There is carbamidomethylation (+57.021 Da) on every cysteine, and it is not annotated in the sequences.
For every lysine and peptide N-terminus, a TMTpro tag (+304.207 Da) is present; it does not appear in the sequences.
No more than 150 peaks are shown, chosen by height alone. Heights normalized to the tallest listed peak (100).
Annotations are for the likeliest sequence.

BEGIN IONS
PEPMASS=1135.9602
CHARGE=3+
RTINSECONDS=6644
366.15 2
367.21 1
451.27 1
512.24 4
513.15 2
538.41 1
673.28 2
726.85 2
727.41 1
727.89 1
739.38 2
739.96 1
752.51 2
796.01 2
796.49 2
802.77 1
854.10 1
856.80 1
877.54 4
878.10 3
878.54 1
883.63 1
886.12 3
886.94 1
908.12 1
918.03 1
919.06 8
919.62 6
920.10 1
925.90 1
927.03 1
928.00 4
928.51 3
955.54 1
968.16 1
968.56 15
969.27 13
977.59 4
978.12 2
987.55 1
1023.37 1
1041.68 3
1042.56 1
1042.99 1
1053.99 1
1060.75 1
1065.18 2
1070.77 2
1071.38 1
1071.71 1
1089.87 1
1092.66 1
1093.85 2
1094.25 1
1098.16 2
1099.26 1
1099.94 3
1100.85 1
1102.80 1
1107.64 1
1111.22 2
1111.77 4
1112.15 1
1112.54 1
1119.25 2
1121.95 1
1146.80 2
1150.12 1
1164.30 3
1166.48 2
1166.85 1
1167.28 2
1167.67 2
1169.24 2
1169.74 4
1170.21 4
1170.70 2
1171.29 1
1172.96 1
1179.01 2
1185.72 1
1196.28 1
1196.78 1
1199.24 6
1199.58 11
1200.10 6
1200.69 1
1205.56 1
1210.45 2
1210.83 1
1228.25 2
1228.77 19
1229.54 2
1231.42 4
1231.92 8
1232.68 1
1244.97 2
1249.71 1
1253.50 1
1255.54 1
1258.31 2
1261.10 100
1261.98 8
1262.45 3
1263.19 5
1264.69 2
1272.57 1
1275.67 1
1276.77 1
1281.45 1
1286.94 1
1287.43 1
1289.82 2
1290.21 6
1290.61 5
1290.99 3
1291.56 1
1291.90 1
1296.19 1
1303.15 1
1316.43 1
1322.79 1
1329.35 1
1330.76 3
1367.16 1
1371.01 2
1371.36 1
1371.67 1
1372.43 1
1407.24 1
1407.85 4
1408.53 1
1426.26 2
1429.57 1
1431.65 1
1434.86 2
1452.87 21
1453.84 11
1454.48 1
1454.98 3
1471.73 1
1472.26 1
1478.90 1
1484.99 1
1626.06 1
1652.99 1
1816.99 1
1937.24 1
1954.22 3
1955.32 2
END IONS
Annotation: 1041.68 y7 | 1169.74 y8 | 1452.87 y10 | 726.85 y10++ | 796.01 b8++ | 877.54 b9++ | 928.00 b10++ | 1954.22 b11 | 977.59 b11++ | 1262.45 b16++ | 1290.61 y19-H2O++ | 919.06 b10-H2O++ | 968.56 b11-H2O++ | 1042.56 y7 M+1 | 1453.84 y10 M+1 | 1955.32 b11 M+1
Best hit: KAFCSFQIYTVPWQGTMTLSK [high, 99%]
Mods: only the fixed ones; Elemental formula: C139[13C]21H248N30[15N]6O40S2; Mass error: +4.1 ppm; Intensity explained: 20%; Bonds covered: 7 of 20

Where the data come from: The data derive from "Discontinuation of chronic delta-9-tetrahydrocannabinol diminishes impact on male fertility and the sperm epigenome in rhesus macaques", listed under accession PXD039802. Species of origin: Macaca mulatta. Recorded for this sample: run type: fraction series; material: seminal fluid; mixed conditions: pre-THC, moderate THC, heavy THC and post-discontinuation samples plus pooled reference. Enzyme used for proteolysis: trypsin. The mass spectrometer was Orbitrap Fusion. Low-resolution MS/MS; allow 0.5 m/z on fragment masses.